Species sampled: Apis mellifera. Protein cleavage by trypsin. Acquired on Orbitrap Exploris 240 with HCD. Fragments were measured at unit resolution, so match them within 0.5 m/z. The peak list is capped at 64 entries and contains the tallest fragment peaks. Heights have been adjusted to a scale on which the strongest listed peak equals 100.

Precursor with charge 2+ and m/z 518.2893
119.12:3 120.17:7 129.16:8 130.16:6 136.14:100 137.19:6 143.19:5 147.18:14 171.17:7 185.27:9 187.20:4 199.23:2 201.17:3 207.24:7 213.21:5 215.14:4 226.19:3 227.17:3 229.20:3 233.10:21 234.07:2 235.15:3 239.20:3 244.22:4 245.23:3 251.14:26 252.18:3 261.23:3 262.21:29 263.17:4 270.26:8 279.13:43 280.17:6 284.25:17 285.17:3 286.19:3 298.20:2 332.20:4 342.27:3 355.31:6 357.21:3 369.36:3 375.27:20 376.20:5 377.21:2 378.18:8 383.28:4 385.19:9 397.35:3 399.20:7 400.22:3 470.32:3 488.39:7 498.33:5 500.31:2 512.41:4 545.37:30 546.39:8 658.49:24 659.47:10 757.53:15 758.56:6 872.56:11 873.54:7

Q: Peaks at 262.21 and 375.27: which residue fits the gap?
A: The spacing of 113.06 matches leucine or isoleucine (L/I), whose residue mass is 113.08.

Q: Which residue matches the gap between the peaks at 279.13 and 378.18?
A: The gap is 99.05, which matches valine (V), residue mass 99.07.

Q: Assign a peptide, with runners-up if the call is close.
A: YDVLGLLDK (confidence 99%)

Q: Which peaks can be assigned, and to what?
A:
| m/z | ion |
|---|---|
| 129.16 | y1-H2O |
| 147.18 | y1 |
| 244.22 | y2-H2O |
| 251.14 | a2 |
| 261.23 | b2-H2O |
| 262.21 | y2 |
| 279.13 | b2 |
| 357.21 | y3-H2O |
| 375.27 | y3 |
| 376.20 | y3 M+1 |
| 378.18 | b3 |
| 470.32 | y4-H2O |
| 488.39 | y4 |
| 545.37 | y5 |
| 546.39 | y5 M+1 |
| 658.49 | y6 |
| 659.47 | y6 M+1 |
| 757.53 | y7 |
| 758.56 | y7 M+1 |
| 872.56 | y8 |
| 873.54 | y8 M+1 |

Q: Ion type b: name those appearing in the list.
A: b2 and b3.

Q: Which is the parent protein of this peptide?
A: 14-3-3 protein zeta (LOC102655329, A0A7M7GTZ8), residues 97 to 105.

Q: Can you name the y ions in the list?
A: y1, y2, y3, y4, y5, y6, y7 and y8.